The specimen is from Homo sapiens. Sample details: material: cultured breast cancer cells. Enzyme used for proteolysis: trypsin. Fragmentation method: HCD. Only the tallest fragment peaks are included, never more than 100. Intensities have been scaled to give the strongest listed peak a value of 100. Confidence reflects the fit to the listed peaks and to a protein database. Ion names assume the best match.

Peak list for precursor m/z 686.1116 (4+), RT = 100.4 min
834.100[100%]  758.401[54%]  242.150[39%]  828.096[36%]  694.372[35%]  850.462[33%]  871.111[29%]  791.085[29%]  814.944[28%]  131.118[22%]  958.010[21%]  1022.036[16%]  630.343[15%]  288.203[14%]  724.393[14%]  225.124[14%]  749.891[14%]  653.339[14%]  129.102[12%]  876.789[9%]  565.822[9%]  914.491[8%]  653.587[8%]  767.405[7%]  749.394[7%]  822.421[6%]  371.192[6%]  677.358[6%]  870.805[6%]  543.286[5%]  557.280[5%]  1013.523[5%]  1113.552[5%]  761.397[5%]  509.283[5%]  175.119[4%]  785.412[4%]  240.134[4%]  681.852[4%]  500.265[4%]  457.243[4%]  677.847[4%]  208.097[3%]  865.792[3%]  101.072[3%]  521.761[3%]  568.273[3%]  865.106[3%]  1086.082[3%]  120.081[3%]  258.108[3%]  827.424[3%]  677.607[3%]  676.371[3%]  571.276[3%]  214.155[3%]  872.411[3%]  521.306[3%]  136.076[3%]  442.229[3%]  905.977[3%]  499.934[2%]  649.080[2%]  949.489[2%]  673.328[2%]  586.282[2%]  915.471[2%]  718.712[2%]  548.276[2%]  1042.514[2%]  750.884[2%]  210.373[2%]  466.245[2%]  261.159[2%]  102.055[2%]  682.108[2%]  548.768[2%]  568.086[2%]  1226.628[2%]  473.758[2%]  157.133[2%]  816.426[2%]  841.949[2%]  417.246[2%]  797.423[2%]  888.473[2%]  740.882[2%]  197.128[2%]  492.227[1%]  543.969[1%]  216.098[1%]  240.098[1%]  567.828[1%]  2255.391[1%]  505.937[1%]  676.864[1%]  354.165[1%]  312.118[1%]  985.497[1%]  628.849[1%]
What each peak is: imm. Q 101.07; imm. E 102.06; y1 175.12; a2 214.16; QS internal 216.10; b2-NH3 225.12; QE-H2O internal 240.10; b2 242.15; QE internal 258.11; y2 288.20; b3-NH3 354.17; b3 371.19; y3 417.25; b4 442.23; AEKQ internal 457.24; y7^2 473.76; y12^3 505.94; y8^2 509.28; b9^2 521.76; b10-H2O^2 548.28; b10-NH3^2 548.77; b10^2 557.28; y9^2 565.82; b5 571.28; y10^2 630.34; b12^2 677.85; precursor-NH3^4 681.85; precursor-NH3^4 isotope 682.11; y11^2 694.37; y18^3 724.39; y12-H2O^2 749.39; y12-NH3^2 749.89; y12^2 758.40; y19^3 767.41; y20^3 791.09; y13^2 814.94; b7 827.42; y21^3 834.10; y14-NH3^2 841.95; y14^2 850.46; y22^3 876.79; y15-NH3^2 905.98; y15^2 914.49; y16-NH3^2 949.49; y16^2 958.01; y17-NH3^2 1013.52; y17^2 1022.04; b9 1042.51; y18^2 1086.08; b10 1113.55; b11 1226.63
Possible peptides:
  LQEAEKQSQALQQELAMLREELR, 99%
Mods: none
Molecular formula: C115H197N35O40S
Protein match: Serine/threonine-protein kinase MRCK gamma (CDC42BPG, Q6DT37)
Organism: Homo sapiens
Order not fixed by the main ion series: M17-E20